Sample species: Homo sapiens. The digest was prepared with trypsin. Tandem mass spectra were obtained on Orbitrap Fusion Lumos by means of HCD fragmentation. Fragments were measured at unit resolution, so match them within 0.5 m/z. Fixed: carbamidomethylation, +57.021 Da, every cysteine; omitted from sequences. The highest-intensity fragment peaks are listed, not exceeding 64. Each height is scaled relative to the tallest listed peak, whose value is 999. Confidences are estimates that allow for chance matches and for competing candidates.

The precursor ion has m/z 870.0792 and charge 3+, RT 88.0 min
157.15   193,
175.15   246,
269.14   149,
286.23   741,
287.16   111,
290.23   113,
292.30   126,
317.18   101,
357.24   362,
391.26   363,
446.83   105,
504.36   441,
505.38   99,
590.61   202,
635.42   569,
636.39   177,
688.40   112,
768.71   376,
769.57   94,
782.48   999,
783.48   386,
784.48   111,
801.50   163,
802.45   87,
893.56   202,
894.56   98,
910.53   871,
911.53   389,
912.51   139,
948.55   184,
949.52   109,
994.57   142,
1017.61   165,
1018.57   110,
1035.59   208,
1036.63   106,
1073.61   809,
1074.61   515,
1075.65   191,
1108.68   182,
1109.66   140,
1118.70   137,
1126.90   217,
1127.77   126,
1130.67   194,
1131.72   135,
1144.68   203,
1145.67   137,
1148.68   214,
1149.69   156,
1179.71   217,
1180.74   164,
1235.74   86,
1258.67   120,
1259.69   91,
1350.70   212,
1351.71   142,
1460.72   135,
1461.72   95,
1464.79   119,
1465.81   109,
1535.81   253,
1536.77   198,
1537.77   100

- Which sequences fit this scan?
  (+27.99)-QEAPPHIFSISDNAYQFMLTDR - high

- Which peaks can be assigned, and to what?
  b1 = 157.15 | y1 = 175.15 | b2-NH3 = 269.14 | b2 = 286.23 | y2 = 290.23 | b3 = 357.24 | y3 = 391.26 | y4 = 504.36 | y4 iso1 = 505.38 | y5 = 635.42 | y5 iso1 = 636.39 | b6 = 688.40 | b14++ = 768.71 | y6 = 782.48 | y6 iso1 = 783.48 | b7 = 801.50 | b7 iso1 = 802.45 | y7-NH3 = 893.56 | y7-NH3 iso1 = 894.56 | y7 = 910.53 | y7 iso1 = 911.53 | b8 = 948.55 | b8 iso1 = 949.52 | b9-H2O = 1017.61 | b9 = 1035.59 | b9 iso1 = 1036.63 | y8 = 1073.61 | y8 iso1 = 1074.61 | y19++ = 1126.90 | b10-H2O = 1130.67 | b10-H2O iso1 = 1131.72 | y9 = 1144.68 | y9 iso1 = 1145.67 | b10 = 1148.68 | b10 iso1 = 1149.69 | b11 = 1235.74 | y10 = 1258.67 | y10 iso1 = 1259.69 | b12 = 1350.70 | b12 iso1 = 1351.71 | y12 = 1460.72 | y12 iso1 = 1461.72 | b13 = 1464.79 | b13 iso1 = 1465.81 | b14 = 1535.81 | b14 iso1 = 1536.77

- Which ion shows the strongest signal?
  m/z 782.48 = y6; the last 6 residues (FMLTDR), charge 1+.

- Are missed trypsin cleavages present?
  Missed sites: 0.

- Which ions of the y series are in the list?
  y1, y2, y3, y4, y5, y6, y7, y8, y9, y10, y12 and y19.